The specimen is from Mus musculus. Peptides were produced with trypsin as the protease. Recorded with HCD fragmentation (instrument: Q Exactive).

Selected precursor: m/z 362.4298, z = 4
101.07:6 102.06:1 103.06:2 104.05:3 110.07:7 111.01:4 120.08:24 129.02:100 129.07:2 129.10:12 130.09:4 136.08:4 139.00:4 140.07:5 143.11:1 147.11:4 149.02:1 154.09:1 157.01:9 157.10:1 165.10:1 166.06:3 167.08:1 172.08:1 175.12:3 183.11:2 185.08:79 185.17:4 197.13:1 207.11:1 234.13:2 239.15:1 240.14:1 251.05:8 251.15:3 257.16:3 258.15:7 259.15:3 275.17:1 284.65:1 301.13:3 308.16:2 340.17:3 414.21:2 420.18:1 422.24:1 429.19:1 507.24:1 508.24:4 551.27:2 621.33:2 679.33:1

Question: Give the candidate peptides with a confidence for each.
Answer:
1) IHYHQMQSFQK	99%

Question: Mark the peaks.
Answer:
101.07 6 Q immonium
102.06 1 unassigned
103.06 2 unassigned
104.05 3 M immonium
110.07 7 H immonium
111.01 4 unassigned
120.08 24 F immonium
129.02 100 unassigned
129.07 2 unassigned
129.10 12 y1-H2O
130.09 4 y1-NH3
136.08 4 Y immonium
139.00 4 unassigned
140.07 5 unassigned
143.11 1 unassigned
147.11 4 y1
149.02 1 unassigned
154.09 1 unassigned
157.01 9 unassigned
157.10 1 unassigned
165.10 1 unassigned
166.06 3 unassigned
167.08 1 unassigned
172.08 1 unassigned
175.12 3 unassigned
183.11 2 unassigned
185.08 79 unassigned
185.17 4 unassigned
197.13 1 unassigned
207.11 1 unassigned
234.13 2 unassigned
239.15 1 unassigned
240.14 1 unassigned
251.05 8 unassigned
251.15 3 b2
257.16 3 y2-H2O
258.15 7 y2-NH3
259.15 3 unassigned
275.17 1 y2
284.65 1 unassigned
301.13 3 unassigned
308.16 2 unassigned
340.17 3 b5 2+
414.21 2 b3
420.18 1 unassigned
422.24 1 y3
429.19 1 int YHQ
507.24 1 unassigned
508.24 4 y8-H2O 2+
551.27 2 b4
621.33 2 unassigned
679.33 1 b5

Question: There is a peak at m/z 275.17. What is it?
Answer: The identity of the m/z 275.17 peak is y2: the last 2 residues (QK), charge 1+.

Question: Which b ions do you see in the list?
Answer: b2, b3, b4 and b5.